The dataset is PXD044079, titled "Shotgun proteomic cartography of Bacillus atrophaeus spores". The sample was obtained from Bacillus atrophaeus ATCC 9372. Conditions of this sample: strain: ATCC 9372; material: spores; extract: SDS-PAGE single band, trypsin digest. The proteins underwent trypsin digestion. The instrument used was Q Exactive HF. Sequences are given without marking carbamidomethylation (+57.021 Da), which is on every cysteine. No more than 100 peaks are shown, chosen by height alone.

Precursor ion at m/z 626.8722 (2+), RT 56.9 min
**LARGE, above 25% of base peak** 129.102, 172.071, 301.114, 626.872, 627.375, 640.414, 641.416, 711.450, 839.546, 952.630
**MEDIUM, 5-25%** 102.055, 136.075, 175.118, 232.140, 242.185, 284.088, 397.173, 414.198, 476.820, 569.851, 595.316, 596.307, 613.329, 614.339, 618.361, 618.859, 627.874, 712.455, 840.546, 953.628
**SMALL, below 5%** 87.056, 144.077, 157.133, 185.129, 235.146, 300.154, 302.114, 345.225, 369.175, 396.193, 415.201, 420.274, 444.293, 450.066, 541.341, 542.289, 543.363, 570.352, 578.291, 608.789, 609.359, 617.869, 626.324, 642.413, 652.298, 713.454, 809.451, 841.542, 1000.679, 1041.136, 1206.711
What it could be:
1. NGELKAPVVIGR, probability 0.99
Monoisotopic mass: 1251.7299 Da
Precursor mass error: -0.1 ppm
Share of listed intensity explained: 90%
Cleavages seen: 11 of 11
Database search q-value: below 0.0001
From protein: Urocanate hydratase (hutU, A0ABM5M2R1)
Observed mass: 1251.730 Da
Stretches of unproven order: none
Peak identities: 87.056: a1, 102.055: imm(E), 144.077: a2, 172.071: b2, 175.118: y1, 232.140: y2, 242.185: internal LK, 284.088: b3-NH3, 300.154: internal GEL, 301.114: b3, 345.225: y3, 397.173: b4-NH3, 414.198: b4, 415.201: b4 M+1, 420.274: y8^2, 444.293: y4, 476.820: y9^2, 541.341: y10^2, 542.289: b5, 543.363: y5, 569.851: y11^2, 570.352: y11^2 M+1, 595.316: b6-H2O, 596.307: b6-NH3, 613.329: b6, 617.869: precursor-H2O^2, 618.361: precursor-NH3^2, 618.859: precursor-NH3^2 M+1, 626.872: precursor^2, 627.375: precursor^2 M+1, 627.874: precursor^2 M+2, 640.414: y6, 641.416: y6 M+1, 711.450: y7, 712.455: y7 M+1, 713.454: y7 M+2, 809.451: b8, 839.546: y8, 840.546: y8 M+1, 841.542: y8 M+2, 952.630: y9, 953.628: y9 M+1